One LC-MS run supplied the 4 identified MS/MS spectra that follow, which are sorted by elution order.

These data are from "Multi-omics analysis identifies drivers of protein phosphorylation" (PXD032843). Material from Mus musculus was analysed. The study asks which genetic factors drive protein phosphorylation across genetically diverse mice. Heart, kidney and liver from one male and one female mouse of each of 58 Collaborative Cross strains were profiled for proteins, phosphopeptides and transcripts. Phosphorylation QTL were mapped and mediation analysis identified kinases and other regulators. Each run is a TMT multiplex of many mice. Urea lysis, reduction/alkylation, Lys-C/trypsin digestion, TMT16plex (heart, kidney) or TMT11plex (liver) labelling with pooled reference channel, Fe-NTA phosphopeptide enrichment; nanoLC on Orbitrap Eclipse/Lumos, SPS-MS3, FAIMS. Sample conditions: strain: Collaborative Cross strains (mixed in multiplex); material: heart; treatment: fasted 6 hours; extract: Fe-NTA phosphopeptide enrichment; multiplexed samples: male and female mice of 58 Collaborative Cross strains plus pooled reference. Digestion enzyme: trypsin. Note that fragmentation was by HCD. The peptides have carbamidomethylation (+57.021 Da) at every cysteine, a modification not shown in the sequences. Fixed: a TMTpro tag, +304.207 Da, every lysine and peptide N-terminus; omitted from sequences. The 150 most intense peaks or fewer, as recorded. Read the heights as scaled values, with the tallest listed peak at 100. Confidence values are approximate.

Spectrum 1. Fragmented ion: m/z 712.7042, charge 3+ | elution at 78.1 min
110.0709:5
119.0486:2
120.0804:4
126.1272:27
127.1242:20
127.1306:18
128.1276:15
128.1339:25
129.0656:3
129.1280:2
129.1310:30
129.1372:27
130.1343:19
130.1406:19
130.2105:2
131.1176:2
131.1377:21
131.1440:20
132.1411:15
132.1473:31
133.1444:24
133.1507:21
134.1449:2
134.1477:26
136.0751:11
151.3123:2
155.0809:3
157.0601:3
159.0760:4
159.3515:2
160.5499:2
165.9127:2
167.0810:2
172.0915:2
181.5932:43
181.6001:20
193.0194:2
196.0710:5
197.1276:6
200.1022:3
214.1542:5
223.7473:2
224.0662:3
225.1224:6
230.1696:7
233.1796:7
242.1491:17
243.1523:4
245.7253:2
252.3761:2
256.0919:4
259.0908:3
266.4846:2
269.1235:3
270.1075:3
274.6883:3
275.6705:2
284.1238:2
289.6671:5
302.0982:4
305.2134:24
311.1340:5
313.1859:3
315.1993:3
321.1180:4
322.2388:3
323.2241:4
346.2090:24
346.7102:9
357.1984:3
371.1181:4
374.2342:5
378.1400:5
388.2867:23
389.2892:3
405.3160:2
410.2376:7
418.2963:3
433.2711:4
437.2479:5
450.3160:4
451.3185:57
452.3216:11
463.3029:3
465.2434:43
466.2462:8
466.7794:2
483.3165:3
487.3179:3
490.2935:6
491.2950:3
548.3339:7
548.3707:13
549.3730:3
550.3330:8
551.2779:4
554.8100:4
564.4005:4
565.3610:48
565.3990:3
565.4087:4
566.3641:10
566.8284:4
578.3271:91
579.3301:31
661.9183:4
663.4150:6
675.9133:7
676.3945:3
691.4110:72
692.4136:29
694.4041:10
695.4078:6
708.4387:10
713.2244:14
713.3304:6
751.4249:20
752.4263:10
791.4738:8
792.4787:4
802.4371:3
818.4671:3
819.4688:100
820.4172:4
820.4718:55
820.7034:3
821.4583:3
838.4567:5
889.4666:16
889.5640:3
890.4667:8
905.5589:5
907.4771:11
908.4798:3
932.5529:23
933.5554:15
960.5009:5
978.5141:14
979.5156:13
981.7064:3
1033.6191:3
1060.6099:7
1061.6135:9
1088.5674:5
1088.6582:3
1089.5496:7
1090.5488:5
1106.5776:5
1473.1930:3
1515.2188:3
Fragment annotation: 126.1272 -> reporter ion; 127.1242 -> reporter ion; 127.1306 -> reporter ion; 128.1276 -> reporter ion; 128.1339 -> reporter ion; 129.1280 -> reporter ion; 129.1310 -> reporter ion; 129.1372 -> reporter ion; 130.1343 -> reporter ion; 130.1406 -> reporter ion; 131.1377 -> reporter ion; 131.1440 -> reporter ion; 132.1411 -> reporter ion; 132.1473 -> reporter ion; 133.1444 -> reporter ion; 133.1507 -> reporter ion; 134.1449 -> reporter ion; 134.1477 -> reporter ion; 200.1022 -> int(QA); 214.1542 -> int(LQ-CO); 242.1491 -> int(LQ); 243.1523 -> int(LQ) iso1; 305.2134 -> tag ion; 313.1859 -> int(IQA); 437.2479 -> a(1); 451.3185 -> y(1); 452.3216 -> y(1) iso1; 465.2434 -> b(1); 466.2462 -> b(1) iso1; 548.3339 -> y(2)-NH3; 550.3330 -> a(2); 565.3610 -> y(2); 566.3641 -> y(2) iso1; 578.3271 -> b(2); 579.3301 -> b(2) iso1; 663.4150 -> a(3); 676.3945 -> y(3)-H2O; 691.4110 -> b(3); 692.4136 -> b(3) iso1; 694.4041 -> y(3); 695.4078 -> y(3) iso1; 751.4249 -> y(4); 752.4263 -> y(4) iso1; 791.4738 -> a(4); 792.4787 -> a(4) iso1; 802.4371 -> b(4)-NH3; 819.4688 -> b(4); 820.4718 -> b(4) iso1; 838.4567 -> y(5); 907.4771 -> y(6)-H3PO4; 908.4798 -> y(6)-H3PO4 iso1; 932.5529 -> b(5); 933.5554 -> b(5) iso1; 978.5141 -> y(7)-H3PO4; 979.5156 -> y(7)-H3PO4 iso1; 1060.6099 -> b(6); 1061.6135 -> b(6) iso1; 1106.5776 -> y(8)-H3PO4
Possible peptides:
  CLLQIQAS[+79.9663]SGENK | confident, 98%
Monoisotopic mass: 2135.0943 Da
Order not shown by the fragments: A7-S8

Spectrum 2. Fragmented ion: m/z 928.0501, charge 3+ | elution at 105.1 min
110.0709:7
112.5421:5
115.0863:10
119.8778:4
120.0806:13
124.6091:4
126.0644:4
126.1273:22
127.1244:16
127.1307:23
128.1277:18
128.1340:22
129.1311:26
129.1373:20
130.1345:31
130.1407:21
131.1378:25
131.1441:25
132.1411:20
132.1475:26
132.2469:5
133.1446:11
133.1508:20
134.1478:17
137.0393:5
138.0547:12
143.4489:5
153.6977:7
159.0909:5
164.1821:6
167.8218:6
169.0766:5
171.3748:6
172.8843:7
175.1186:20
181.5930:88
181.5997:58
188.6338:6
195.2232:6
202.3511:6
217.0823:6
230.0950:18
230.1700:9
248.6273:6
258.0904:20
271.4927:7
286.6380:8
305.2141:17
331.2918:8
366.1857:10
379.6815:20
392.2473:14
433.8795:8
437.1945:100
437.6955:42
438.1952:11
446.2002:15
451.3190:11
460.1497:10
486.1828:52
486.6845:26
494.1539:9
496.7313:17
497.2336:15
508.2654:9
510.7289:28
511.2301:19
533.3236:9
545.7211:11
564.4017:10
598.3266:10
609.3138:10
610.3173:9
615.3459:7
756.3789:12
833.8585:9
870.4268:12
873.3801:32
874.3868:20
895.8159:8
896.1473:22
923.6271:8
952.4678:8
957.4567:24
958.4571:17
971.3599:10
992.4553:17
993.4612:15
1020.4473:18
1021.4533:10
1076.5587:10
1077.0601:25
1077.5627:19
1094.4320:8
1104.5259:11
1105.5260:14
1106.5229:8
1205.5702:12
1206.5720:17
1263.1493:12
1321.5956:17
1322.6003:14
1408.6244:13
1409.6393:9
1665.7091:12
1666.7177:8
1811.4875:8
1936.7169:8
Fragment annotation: 110.0709 -> imm. H; 120.0806 -> imm. F; 126.1273 -> reporter ion; 127.1244 -> reporter ion; 127.1307 -> reporter ion; 128.1277 -> reporter ion; 128.1340 -> reporter ion; 129.1311 -> reporter ion; 129.1373 -> reporter ion; 130.1345 -> reporter ion; 130.1407 -> reporter ion; 131.1378 -> reporter ion; 131.1441 -> reporter ion; 132.1411 -> reporter ion; 132.1475 -> reporter ion; 133.1446 -> reporter ion; 133.1508 -> reporter ion; 134.1478 -> reporter ion; 159.0909 -> imm. W; 175.1186 -> y(1); 305.2141 -> tag ion; 379.6815 -> b(4)-H3PO4++; 392.2473 -> b(1); 437.1945 -> b(5)-H3PO4++; 437.6955 -> b(5)-H3PO4++ iso1; 438.1952 -> b(5)-H3PO4++ iso2; 460.1497 -> int(PCSD); 486.1828 -> b(5)++; 486.6845 -> b(5)++ iso1; 508.2654 -> y(3); 510.7289 -> b(6)-H3PO4++; 511.2301 -> b(6)-H3PO4++ iso1; 598.3266 -> b(3)-H3PO4; 609.3138 -> y(4); 756.3789 -> y(5); 870.4268 -> y(6); 873.3801 -> b(5)-H3PO4; 874.3868 -> b(5)-H3PO4 iso1; 957.4567 -> y(7); 958.4571 -> y(7) iso1; 971.3599 -> b(5); 1020.4473 -> b(6)-H3PO4; 1021.4533 -> b(6)-H3PO4 iso1; 1104.5259 -> y(8); 1105.5260 -> y(8) iso1; 1106.5229 -> y(8) iso2; 1205.5702 -> y(9)
Possible peptides:
  SHS[+79.9663]CDFPCSDTFSNFTFWR | confident, 98%
Monoisotopic mass: 2781.1314 Da
Order not shown by the fragments: H2-D5, F6-D10, F17-W18

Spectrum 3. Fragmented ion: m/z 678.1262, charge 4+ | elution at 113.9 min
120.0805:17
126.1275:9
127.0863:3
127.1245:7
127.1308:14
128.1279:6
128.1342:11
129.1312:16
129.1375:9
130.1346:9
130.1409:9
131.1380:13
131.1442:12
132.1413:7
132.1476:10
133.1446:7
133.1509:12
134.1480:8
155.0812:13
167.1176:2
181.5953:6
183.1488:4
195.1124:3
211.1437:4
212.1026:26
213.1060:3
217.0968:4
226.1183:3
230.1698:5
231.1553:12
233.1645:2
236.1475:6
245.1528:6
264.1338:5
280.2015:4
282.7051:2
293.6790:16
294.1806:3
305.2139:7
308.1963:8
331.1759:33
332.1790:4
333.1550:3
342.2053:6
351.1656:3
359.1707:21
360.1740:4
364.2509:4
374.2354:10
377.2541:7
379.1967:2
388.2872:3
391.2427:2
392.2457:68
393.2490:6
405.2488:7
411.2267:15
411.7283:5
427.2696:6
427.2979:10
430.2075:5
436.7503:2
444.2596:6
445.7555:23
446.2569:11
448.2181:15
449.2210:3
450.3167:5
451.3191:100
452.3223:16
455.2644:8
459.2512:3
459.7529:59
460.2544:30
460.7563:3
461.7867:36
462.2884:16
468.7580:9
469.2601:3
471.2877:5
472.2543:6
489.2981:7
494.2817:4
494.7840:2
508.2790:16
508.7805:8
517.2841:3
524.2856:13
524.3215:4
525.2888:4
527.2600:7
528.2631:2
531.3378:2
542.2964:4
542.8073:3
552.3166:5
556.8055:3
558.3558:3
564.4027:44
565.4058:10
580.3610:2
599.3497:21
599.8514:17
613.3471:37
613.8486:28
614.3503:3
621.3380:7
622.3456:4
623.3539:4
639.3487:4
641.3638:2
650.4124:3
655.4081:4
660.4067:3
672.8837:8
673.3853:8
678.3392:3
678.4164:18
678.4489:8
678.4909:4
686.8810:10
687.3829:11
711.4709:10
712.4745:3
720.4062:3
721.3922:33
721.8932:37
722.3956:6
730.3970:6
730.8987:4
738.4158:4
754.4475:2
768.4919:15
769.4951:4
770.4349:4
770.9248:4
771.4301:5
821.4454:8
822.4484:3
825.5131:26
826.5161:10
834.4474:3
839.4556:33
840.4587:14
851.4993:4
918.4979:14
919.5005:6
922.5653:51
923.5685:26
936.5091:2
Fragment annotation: 120.0805 -> imm. F; 126.1275 -> reporter ion; 127.1245 -> reporter ion; 127.1308 -> reporter ion; 128.1279 -> reporter ion; 128.1342 -> reporter ion; 129.1312 -> reporter ion; 129.1375 -> reporter ion; 130.1346 -> reporter ion; 130.1409 -> reporter ion; 131.1380 -> reporter ion; 131.1442 -> reporter ion; 132.1413 -> reporter ion; 132.1476 -> reporter ion; 133.1446 -> reporter ion; 133.1509 -> reporter ion; 134.1480 -> reporter ion; 212.1026 -> int(PGG); 213.1060 -> int(PGG) iso1; 282.7051 -> y(2)++; 305.2139 -> tag ion; 308.1963 -> int(PPL); 359.1707 -> int(PGGF); 360.1740 -> int(PGGF) iso1; 364.2509 -> a(1); 379.1967 -> int(PPPS); 392.2457 -> b(1); 393.2490 -> b(1) iso1; 405.2488 -> int(PPPL); 451.3191 -> y(1); 452.3223 -> y(1) iso1; 455.2644 -> int(PPLF); 461.7867 -> y(6)++; 462.2884 -> y(6)++ iso1; 471.2877 -> b(2)-H2O; 472.2543 -> int(PGGFI); 489.2981 -> b(2); 542.2964 -> int(PPLFS); 552.3166 -> int(PPPLF); 558.3558 -> a(3); 564.4027 -> y(2); 565.4058 -> y(2) iso1; 639.3487 -> int(PPPLFS); 641.3638 -> int(PPLFSV); 711.4709 -> y(3); 712.4745 -> y(3) iso1; 768.4919 -> y(4); 769.4951 -> y(4) iso1; 770.4349 -> b(5); 825.5131 -> y(5); 826.5161 -> y(5) iso1; 839.4556 -> b(6)-H3PO4; 840.4587 -> b(6)-H3PO4 iso1; 922.5653 -> y(6); 923.5685 -> y(6) iso1; 936.5091 -> b(7)-H3PO4
Possible peptides:
  SPPPSS[+79.9663]PPPLFSVIPGGFIK | probable, 95%
Monoisotopic mass: 2708.4840 Da
Order not shown by the fragments: P3-S5, S6-I14

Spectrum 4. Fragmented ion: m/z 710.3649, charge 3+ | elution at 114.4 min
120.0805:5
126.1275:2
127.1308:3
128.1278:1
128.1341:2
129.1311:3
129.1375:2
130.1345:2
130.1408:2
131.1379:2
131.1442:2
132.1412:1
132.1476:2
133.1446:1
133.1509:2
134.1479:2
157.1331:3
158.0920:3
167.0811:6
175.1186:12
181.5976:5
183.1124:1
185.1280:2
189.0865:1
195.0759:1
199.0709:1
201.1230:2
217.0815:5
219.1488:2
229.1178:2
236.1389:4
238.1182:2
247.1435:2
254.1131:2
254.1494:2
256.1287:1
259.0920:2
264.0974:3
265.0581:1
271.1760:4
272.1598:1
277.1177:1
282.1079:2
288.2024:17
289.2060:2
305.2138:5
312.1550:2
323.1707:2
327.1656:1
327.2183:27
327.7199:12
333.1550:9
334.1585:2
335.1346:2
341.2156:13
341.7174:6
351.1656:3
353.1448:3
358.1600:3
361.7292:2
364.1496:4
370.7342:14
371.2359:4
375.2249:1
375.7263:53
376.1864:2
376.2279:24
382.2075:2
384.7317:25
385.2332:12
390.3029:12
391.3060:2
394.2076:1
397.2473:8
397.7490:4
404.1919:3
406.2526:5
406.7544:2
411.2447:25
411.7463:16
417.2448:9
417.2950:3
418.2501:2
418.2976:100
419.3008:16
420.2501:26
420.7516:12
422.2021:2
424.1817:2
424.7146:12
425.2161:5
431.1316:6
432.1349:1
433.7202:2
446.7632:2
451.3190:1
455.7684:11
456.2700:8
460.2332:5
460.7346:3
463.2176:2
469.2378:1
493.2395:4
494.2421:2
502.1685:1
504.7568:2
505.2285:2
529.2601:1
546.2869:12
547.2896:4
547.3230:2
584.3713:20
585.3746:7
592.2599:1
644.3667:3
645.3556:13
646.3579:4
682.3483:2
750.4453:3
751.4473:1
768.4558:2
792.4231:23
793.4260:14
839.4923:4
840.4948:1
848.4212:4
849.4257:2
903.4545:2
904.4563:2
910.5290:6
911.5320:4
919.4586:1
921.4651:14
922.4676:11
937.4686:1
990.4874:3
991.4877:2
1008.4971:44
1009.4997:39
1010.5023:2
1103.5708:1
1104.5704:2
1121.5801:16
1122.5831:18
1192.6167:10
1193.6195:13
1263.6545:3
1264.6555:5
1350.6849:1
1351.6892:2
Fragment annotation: 120.0805 -> imm. F; 126.1275 -> reporter ion; 127.1308 -> reporter ion; 128.1278 -> reporter ion; 128.1341 -> reporter ion; 129.1311 -> reporter ion; 129.1375 -> reporter ion; 130.1345 -> reporter ion; 130.1408 -> reporter ion; 131.1379 -> reporter ion; 131.1442 -> reporter ion; 132.1412 -> reporter ion; 132.1476 -> reporter ion; 133.1446 -> reporter ion; 133.1509 -> reporter ion; 134.1479 -> reporter ion; 157.1331 -> int(AL-CO); 158.0920 -> y(1)-NH3; 175.1186 -> y(1); 183.1124 -> int(LS-H2O); 185.1280 -> int(AL); 189.0865 -> int(SE-CO); 199.0709 -> int(SE-H2O); 201.1230 -> int(LS); 217.0815 -> int(SE); 219.1488 -> int(FV-CO); 229.1178 -> int(VE); 238.1182 -> int(PSA-H2O); 247.1435 -> int(FV); 254.1494 -> int(ALS-H2O); 256.1287 -> int(PSA); 259.0920 -> int(EE); 265.0581 -> int(PS[+79.9663]); 271.1760 -> y(2)-NH3; 272.1598 -> int(ALS); 277.1177 -> int(EF); 288.2024 -> y(2); 289.2060 -> y(2) iso1; 305.2138 -> tag ion; 327.1656 -> int(PSAA); 358.1600 -> int(VEE); 364.1496 -> int(SEF); 376.1864 -> int(EFV); 390.3029 -> a(1); 391.3060 -> a(1) iso1; 417.2448 -> y(3); 418.2501 -> y(3) iso1; 418.2976 -> b(1); 419.3008 -> b(1) iso1; 463.2176 -> int(SEFV); 504.7568 -> y(8)++; 505.2285 -> int(EFVE); 529.2601 -> y(4)-NH3; 546.2869 -> y(4); 547.2896 -> y(4) iso1; 584.3713 -> b(3)-H3PO4; 585.3746 -> b(3)-H3PO4 iso1; 645.3556 -> y(5); 646.3579 -> y(5) iso1; 682.3483 -> b(3); 768.4558 -> b(5)-H3PO4; 792.4231 -> y(6); 793.4260 -> y(6) iso1; 839.4923 -> b(6)-H3PO4; 840.4948 -> b(6)-H3PO4 iso1; 848.4212 -> b(5)-H2O; 849.4257 -> b(5)-H2O iso1; 903.4545 -> y(7)-H2O; 904.4563 -> y(7)-H2O iso1; 910.5290 -> b(7)-H3PO4; 911.5320 -> b(7)-H3PO4 iso1; 919.4586 -> b(6)-H2O; 921.4651 -> y(7); 922.4676 -> y(7) iso1; 937.4686 -> b(6); 990.4874 -> b(7)-H2O; 991.4877 -> b(7)-H2O iso1; 1008.4971 -> b(7); 1009.4997 -> b(7) iso1; 1010.5023 -> b(7) iso2; 1103.5708 -> b(8)-H2O; 1104.5704 -> b(8)-H2O iso1; 1121.5801 -> b(8); 1122.5831 -> b(8) iso1; 1192.6167 -> y(10); 1193.6195 -> y(10) iso1; 1263.6545 -> y(11); 1264.6555 -> y(11) iso1; 1350.6849 -> y(12); 1351.6892 -> y(12) iso1
Possible peptides:
  LPS[+79.9663]PSAALSEFVEELR | confident, 99%
Monoisotopic mass: 2128.0778 Da
Order not shown by the fragments: P2-S3